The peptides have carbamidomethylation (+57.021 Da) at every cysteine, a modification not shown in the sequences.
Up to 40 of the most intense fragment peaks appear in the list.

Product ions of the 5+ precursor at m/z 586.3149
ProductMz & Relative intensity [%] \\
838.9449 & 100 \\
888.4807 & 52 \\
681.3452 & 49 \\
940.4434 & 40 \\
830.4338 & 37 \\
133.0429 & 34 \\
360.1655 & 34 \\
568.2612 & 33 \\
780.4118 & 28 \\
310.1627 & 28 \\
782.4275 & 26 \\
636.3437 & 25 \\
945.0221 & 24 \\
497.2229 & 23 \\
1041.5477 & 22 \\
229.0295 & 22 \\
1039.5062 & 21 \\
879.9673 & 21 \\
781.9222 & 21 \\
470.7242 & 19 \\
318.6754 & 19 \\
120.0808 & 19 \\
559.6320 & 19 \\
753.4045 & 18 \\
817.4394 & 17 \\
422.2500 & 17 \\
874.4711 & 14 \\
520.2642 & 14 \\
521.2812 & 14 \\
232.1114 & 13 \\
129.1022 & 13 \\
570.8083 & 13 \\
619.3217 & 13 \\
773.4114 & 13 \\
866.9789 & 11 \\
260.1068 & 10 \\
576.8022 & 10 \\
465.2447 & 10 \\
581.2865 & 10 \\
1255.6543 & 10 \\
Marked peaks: 360.1655 [y3], 497.2229 [y4], 568.2612 [y5], 681.3452 [y6], 780.4118 [y7], 940.4434 [y8], 470.7242 [y8 2+], 1039.5062 [y9], 520.2642 [y9 2+], 576.8022 [y10 2+], 422.2500 [b3], 636.3437 [b5], 318.6754 [b5 2+], 781.9222 [b13 2+], 838.9449 [b14 2+], 559.6320 [b14 3+], 888.4807 [b15 2+], 945.0221 [b16 2+], 619.3217 [b5-NH3], 310.1627 [b5-NH3 2+], 773.4114 [b13-NH3 2+], 830.4338 [b14-NH3 2+], 879.9673 [b15-NH3 2+], 232.1114 [int VC-CO], 260.1068 [int VC], 465.2447 [int LHVD], 120.0808 [imm F], 133.0429 [imm C(cam)], 782.4275 [b13 2+ isotope]
Candidates, best first:
  (+43.01)-KLHVDPENFRLLGNVLVCVLAHHFG 70%
Observed mass: 2926.538 Da

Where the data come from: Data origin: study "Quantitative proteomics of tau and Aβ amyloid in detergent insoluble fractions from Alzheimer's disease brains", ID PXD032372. The biological material was derived from Homo sapiens. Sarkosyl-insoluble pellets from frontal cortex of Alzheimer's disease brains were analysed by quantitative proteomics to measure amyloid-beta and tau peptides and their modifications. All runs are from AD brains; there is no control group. The protease used was Lys-N. The spectra come from Orbitrap Eclipse, and fragmentation was by HCD.